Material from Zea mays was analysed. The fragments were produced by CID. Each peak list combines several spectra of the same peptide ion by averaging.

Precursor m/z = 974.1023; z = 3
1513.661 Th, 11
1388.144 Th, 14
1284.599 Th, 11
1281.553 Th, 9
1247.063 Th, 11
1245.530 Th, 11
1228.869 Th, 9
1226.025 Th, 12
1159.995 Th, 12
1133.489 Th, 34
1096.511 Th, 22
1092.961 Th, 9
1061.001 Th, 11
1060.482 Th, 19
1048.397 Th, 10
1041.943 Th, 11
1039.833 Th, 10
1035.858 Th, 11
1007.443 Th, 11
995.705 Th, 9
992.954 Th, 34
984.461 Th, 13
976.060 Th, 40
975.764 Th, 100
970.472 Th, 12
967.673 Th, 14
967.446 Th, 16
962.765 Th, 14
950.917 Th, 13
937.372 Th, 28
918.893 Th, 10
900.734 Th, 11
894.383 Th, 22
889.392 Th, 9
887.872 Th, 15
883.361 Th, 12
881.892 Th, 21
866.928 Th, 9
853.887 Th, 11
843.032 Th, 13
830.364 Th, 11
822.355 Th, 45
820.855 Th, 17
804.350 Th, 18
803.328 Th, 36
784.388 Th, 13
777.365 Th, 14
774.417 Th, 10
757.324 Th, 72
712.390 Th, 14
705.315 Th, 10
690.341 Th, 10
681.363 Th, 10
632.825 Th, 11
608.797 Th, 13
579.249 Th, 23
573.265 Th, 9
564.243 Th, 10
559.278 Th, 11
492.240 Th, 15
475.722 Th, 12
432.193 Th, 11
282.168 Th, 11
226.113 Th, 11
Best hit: GPNYFGWDPVFQPDGFEQTYAEMPK
Confidence: highly likely
Alternatives: none close
Chemical formula: C137H182N30O40S
Share of listed intensity explained: 19%
Ion assignments:
m/z 822.36: b7
m/z 1133.49: b10
m/z 937.37: b8
m/z 579.25: b5
m/z 894.38: y15++
m/z 804.35: b7-H2O
m/z 820.86: y14++
m/z 967.45: y8